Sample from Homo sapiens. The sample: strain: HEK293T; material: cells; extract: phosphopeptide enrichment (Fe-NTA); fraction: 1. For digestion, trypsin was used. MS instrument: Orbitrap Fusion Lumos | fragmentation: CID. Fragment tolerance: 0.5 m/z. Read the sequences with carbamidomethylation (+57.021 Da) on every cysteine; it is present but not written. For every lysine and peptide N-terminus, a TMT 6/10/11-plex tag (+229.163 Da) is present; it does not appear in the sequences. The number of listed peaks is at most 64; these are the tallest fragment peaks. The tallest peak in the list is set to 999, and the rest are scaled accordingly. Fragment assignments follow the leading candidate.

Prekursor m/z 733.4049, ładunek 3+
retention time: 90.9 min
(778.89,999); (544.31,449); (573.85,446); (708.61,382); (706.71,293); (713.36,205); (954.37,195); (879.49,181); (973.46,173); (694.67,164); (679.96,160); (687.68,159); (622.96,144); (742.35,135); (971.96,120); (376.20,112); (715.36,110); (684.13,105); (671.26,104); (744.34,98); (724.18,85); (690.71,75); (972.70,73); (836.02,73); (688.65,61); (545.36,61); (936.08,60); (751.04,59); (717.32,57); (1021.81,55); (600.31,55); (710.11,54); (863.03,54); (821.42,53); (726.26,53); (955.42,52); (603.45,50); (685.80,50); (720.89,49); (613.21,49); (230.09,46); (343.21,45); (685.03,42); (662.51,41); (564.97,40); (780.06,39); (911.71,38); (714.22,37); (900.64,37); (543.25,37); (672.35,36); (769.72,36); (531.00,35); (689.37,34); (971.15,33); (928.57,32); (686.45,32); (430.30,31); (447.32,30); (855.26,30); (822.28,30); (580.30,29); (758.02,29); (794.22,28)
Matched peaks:
| m/z | ion |
|---|---|
| 376.20 | y1 +K |
| 447.32 | y2 +A |
| 544.31 | y3 +P |
| 622.96 | y8++ |
| 928.57 | y15++ |
| 343.21 | b1 +L |
| 600.31 | b4 +SGL |
| 742.35 | b6 +AA |
| 954.37 | b8 +PD |
| 687.68 | b11++ +YTR |
| 744.34 | b12++ +L |
| 573.85 | y8-H3PO4++ |
| 715.36 | y11-H3PO4++ |
| 836.02 | y14-H3PO4++ |
| 879.49 | y15-H3PO4++ |
| 821.42 | b7-H2O |
| 778.89 | b13-H3PO4++ |
| 863.03 | b15-H3PO4++ |
| 671.26 | b5 or y9-H2O++ |
| 545.36 | y3 M+1 |
| 822.28 | b7-H2O M+1 |
| 955.42 | b8 M+1 |
Peptide matches:
1) LSGLAAPDYTRLS(+79.97)PAK [probable]
2) LSGLAAPDYT(+79.97)RLSPAK [unlikely]
Elemental formula: C90[13C]8H163N22[15N]2O30P
Calculated mass: 2197.1914 Da
Precursor mass error: +0.7 ppm
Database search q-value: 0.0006
Residues whose order the peaks leave open: S2-L4, P7-D8, Y9-R11